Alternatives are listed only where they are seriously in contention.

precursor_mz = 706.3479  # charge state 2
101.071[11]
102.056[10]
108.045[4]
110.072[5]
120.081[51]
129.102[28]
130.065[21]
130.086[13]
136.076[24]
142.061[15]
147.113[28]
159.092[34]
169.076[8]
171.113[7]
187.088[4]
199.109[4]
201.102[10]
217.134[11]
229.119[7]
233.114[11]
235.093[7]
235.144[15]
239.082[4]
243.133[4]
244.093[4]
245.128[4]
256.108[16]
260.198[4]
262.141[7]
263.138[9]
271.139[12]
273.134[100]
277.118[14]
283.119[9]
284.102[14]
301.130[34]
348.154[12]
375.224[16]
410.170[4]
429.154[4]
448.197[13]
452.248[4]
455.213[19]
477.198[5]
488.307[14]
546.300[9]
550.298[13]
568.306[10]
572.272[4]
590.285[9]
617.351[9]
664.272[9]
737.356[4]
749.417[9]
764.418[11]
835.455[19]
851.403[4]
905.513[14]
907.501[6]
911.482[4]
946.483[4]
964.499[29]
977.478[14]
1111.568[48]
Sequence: NWFEAFEILDK (0.99)
Modifications: none; Elemental formula: C68H94N14O19; Precursor mass error: -0.5 ppm; Intensity explained: 61%; Species: Homo sapiens; Precursor neutral mass: 1410.681 Da
Assigned peaks:
273.134  a2
120.081  imm(F)
1111.568  y9
301.130  b2
159.092  imm(W)
964.499  y8
129.102  y1-H2O
147.113  y1
835.455  y7
375.224  y3
488.307  y4
277.118  int(FE)
284.102  b2-NH3
448.197  b3
130.086  y1-NH3
348.154  int(FEA)
764.418  y6
102.056  imm(E)
283.119  b2-H2O
617.351  y5
262.141  y2
229.119  int(LD)
477.198  int(EAFE)
946.483  y8-H2O
243.133  int(EI)

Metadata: Source species: Homo sapiens. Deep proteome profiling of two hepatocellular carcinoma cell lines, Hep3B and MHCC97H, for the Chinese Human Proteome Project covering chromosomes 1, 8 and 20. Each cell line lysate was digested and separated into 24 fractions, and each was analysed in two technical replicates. Sample conditions: run type: fraction series; strain: Hep3B; material: cells; health: hepatocellular carcinoma; method: Q Exactive, data-dependent LC-MS/MS; fraction: fraction 12. Fragmentation method: HCD.